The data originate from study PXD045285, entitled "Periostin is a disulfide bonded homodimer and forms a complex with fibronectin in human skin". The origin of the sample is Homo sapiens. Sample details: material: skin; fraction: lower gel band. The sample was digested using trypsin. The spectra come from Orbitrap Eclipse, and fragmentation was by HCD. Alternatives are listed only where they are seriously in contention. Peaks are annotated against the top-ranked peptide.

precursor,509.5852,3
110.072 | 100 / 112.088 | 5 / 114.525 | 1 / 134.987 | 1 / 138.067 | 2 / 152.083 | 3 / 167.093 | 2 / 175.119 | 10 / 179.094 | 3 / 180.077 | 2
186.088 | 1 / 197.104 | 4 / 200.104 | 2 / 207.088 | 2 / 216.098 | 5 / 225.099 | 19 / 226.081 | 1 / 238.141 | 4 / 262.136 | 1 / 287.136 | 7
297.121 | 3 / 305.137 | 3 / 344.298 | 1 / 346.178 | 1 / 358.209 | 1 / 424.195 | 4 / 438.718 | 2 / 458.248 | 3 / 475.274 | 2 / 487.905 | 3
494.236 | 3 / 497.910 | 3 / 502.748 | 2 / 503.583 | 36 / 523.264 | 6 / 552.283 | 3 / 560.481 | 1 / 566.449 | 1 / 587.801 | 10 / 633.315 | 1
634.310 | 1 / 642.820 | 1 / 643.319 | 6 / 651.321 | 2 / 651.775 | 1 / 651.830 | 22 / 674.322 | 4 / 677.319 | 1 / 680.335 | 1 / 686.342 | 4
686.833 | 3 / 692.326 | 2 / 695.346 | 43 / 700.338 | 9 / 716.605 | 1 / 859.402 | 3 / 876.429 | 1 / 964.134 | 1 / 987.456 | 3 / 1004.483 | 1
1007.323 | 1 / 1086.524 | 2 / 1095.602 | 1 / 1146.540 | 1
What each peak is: 175.12 [y1], 475.27 [y4], 238.14 [y4^2+], 346.18 [y6^2+], 876.43 [y8], 438.72 [y8^2+], 1004.48 [y9], 502.75 [y9^2+], 552.28 [y10^2+], 587.80 [y11^2+], 651.83 [y12^2+], 695.35 [y13^2+], 225.10 [b2], 424.20 [b4], 523.26 [b5], 262.14 [b5^2+], 651.32 [b6], 458.25 [y4-17], 674.32 [y6-17], 859.40 [y8-17], 987.46 [y9-17], 494.24 [y9-17^2+], 1086.52 [y10-17], 642.82 [y12-18^2+], 643.32 [y12-17^2+], 686.34 [y13-18^2+], 686.83 [y13-17^2+], 207.09 [b2-18], 633.32 [b6-18], 197.10 [a2], 503.58 [p-18^3+], 186.09 [internal-QG], 200.10 [internal-QA], 216.10 [internal-SQ], 287.14 [internal-SQA], 110.07 [imm(H)], 112.09 [imm(R-17)]
Interpretation: HSQAVQGQSEGSRR
Conf.: very strong, 99%
Other candidates: nothing close
Mods: none
Monoisotopic mass: 1525.7346 Da
Precursor mass error: -0.5 ppm
Intensity explained: 86%
Cleavages seen: 9 of 13
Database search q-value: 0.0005
Protein match: Filaggrin (FLG, P20930)
Species: Homo sapiens
Measured neutral mass: 1525.734 Da
Order not fixed by the main ion series: G7-Q8, S9-E10, G11-R13